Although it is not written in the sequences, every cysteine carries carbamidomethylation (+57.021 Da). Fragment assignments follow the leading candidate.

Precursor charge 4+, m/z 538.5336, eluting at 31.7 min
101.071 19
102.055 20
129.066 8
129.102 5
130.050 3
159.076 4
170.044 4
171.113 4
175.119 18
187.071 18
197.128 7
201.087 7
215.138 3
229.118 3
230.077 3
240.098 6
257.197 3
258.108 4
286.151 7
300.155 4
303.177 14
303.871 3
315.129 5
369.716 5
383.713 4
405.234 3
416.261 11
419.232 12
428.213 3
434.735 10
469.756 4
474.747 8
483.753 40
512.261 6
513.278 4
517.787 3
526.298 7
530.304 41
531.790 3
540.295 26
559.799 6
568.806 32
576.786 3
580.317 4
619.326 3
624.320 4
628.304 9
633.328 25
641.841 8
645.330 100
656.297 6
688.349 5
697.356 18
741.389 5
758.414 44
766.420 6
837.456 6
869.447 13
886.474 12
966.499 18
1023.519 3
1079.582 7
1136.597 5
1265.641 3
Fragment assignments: y1+ +R 175.119, y2+ +Q 303.177, y3+ +L 416.261, y4+ +N 530.304, y5+ +D 645.330, y6+ +I 758.414, y7+ +Q 886.474, b2+ +KK 257.197, b2++ 129.102, b5+ +HAD 580.317, b7+ +SV 766.420, b7++ 383.713, b8+ +A 837.456, b8++ 419.232, b9+ +E 966.499, b9++ 483.753, b10+ +L 1079.582, b10++ 540.295, b11+ +G 1136.597, b11++ 568.806, b12+ +E 1265.641, b12++ 633.328, b13++ +Q 697.356, y2-NH3+ 286.151, y4-NH3+ 513.278, y5-NH3+ 628.304, y6-NH3+ 741.389, y7-NH3+ 869.447, y7-H2O++ 434.735, b9-H2O++ 474.747, b11-H2O++ 559.799, b12-H2O++ 624.320, b13-H2O++ 688.349, internal AD-CO 159.076, internal VA 171.113, internal AD 187.071, internal AE 201.087, internal ID 229.118, internal DN 230.077, internal EQ-H2O 240.098, internal EQ 258.108, internal VAE 300.155, internal GEQ 315.129, internal LGEQ 428.213, imm Q 101.071, imm E 102.055
Sequence: KKHADSVAELGEQIDNLQR (confidence 99%)
PTMs: none; Elemental formula: C90H151N29O32; Precursor mass error: -1.3 ppm; Cleavages seen: 14 of 18; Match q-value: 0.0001; Precursor neutral mass: 2150.105 Da; Stretches of unproven order: H3-D5, S6-V7

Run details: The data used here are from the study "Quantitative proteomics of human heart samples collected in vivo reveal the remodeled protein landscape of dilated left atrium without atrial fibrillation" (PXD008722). Species sampled: Homo sapiens. Sample details: material: right atrium biopsy; clinical group: mitral valve regurgitation; fraction: 8. Digestion of the proteins employed trypsin. The fragmentation method was HCD, and the measurements were made on Q Exactive.